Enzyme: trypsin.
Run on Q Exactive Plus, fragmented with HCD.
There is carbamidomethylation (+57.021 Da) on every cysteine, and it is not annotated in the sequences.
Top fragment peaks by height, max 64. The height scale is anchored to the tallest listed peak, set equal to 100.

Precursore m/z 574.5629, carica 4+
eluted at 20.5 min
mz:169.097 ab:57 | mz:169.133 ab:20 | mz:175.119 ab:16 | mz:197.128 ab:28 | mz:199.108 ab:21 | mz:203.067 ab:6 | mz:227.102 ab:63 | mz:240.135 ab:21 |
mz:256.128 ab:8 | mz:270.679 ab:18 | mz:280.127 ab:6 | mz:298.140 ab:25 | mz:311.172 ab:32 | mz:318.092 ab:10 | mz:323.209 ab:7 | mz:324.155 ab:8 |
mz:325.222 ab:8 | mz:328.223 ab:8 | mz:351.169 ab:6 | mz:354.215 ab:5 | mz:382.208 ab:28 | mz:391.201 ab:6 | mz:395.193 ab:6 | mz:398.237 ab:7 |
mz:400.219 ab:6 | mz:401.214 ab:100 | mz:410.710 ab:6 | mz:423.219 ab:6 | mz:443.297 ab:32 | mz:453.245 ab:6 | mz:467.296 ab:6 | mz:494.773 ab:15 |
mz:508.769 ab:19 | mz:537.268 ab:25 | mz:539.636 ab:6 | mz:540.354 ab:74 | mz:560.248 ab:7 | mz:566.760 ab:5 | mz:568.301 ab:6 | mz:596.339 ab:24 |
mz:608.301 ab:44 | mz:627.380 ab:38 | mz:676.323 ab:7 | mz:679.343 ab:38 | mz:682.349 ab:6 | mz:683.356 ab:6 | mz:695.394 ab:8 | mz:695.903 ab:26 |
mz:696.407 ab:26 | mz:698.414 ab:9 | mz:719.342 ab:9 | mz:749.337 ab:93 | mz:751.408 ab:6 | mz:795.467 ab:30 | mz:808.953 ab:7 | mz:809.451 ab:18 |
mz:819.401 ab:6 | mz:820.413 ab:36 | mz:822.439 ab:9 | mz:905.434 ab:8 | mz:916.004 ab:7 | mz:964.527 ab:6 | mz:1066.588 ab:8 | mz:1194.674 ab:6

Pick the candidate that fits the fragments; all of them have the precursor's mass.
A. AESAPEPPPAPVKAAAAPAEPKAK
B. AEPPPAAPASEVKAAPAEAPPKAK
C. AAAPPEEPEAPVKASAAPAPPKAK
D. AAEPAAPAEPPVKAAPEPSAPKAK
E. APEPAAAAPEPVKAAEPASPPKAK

E, sequence APEPAAAAPEPVKAAEPASPPKAK. b and y ion matches: 1 for A, 5 for B, 5 for C, 10 for D and 19 for E.

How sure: 0.99
Peak annotations:
- 169.097: b2
- 240.135: int. PAA
- 256.128: int. PAS
- 270.679: y5^2+
- 280.127: b3-18
- 298.140: b3
- 311.172: int. PAAA
- 323.209: int. PPK
- 324.155: int. PEP
- 325.222: int. PVK
- 382.208: int. PAAAA
- 395.193: b4
- 398.237: y8^2+
- 400.219: int. KAAE
- 443.297: y4
- 467.296: int. PVKAA
- 537.268: b6
- 539.636: y16^3+
- 540.354: y5
- 596.339: int. PVKAAE
- 608.301: b7
- 627.380: y6
- 679.343: b8
- 695.903: y14^2+
- 696.407: y14^2+ M+1
- 698.414: y7
- 751.408: y15-18^2+
- 795.467: y8
- 808.953: y16^2+
- 905.434: b10
- 1066.588: y11
- 1194.674: y12